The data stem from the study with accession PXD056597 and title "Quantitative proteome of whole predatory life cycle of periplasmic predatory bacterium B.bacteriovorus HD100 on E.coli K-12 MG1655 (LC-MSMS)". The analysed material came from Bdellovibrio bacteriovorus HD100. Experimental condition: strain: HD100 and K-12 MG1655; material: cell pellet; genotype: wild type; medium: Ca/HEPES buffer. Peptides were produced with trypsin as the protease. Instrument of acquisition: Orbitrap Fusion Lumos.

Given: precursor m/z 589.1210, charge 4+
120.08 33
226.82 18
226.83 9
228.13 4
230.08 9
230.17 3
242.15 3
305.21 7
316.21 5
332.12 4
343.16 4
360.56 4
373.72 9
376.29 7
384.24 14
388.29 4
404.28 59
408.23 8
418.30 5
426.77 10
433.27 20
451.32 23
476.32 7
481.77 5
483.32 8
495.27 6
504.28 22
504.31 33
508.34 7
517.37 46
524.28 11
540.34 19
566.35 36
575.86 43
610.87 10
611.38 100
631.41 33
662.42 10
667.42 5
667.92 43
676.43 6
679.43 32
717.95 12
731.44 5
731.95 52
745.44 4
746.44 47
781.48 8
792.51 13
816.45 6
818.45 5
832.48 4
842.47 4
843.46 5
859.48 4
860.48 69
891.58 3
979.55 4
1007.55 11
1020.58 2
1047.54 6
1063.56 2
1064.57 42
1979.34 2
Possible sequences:
* [+304.2071]-DK[+304.2071]INAALQVILDK[+304.2071] (0.99)
PTMs: a TMTpro tag on the N-terminus, a TMTpro tag on K2 and a TMTpro tag on K13
Monoisotopic mass: 2352.4562 Da
Mass error: -0.6 ppm
Explained intensity: 38%
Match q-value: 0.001
Order not fixed by the main ion series: D1-K2
Annotation:
b6^2 611.38
b8^2 731.95
b5^2 575.86
b7^2 667.92
y2 566.35
y3 679.43
y1 451.32
b4^2 540.34
y4 792.51
b2^2 426.77
b3^2 483.32
b9^2 781.48
tag ion 305.21
y5 891.58